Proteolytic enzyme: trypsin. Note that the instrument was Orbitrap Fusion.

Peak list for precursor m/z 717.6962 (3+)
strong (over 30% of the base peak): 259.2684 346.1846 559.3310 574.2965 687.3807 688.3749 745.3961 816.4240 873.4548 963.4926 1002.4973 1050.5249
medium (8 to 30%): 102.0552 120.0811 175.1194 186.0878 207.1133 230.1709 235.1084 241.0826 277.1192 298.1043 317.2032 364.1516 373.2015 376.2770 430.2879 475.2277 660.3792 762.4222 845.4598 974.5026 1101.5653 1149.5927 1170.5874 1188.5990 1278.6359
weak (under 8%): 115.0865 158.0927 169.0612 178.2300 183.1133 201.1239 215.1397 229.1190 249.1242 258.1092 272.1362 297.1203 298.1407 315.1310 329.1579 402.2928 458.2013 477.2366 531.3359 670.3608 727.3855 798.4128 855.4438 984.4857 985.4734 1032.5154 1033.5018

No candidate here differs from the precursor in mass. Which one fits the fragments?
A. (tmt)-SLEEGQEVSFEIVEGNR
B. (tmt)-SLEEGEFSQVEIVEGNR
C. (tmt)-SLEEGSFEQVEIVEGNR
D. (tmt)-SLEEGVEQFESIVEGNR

It's A: (tmt)-SLEEGQEVSFEIVEGNR. b and y ions matched in the spectrum: 19 for A, 11 for B, 11 for C and 12 for D.

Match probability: 0.99
Peaks accounted for:
  175.1194 y1
  346.1846 y3
  475.2277 y4
  574.2965 y5
  687.3807 y6
  816.4240 y7
  963.4926 y8
  1050.5249 y9
  1149.5927 y10
  1278.6359 y11
  317.2032 b1
  430.2879 b2
  559.3310 b3
  688.3749 b4
  745.3961 b5
  873.4548 b6
  1002.4973 b7
  1101.5653 b8
  1188.5990 b9
  158.0927 y1-NH3
  272.1362 y2-NH3
  329.1579 y3-NH3
  458.2013 y4-NH3
  798.4128 y7-H2O
  1032.5154 y9-H2O
  1033.5018 y9-NH3
  670.3608 b4-H2O
  727.3855 b5-H2O
  855.4438 b6-H2O
  984.4857 b7-H2O
  985.4734 b7-NH3
  1170.5874 b9-H2O
  402.2928 a2
  531.3359 a3
  660.3792 a4
  845.4598 a6
  974.5026 a7
  186.0878 int(GQ)
  201.1239 int(EV-CO)
  207.1133 int(SF-CO)
  229.1190 int(EV)
  235.1084 int(SF)
  249.1242 int(FE-CO)
  258.1092 int(QE)
  277.1192 int(FE)
  297.1203 int(EGQ-H2O)
  315.1310 int(EGQ)
  364.1516 int(SFE)
  477.2366 int(SFEI)
  102.0552 Imm-E
  120.0811 Imm-F
  230.1709 tag ion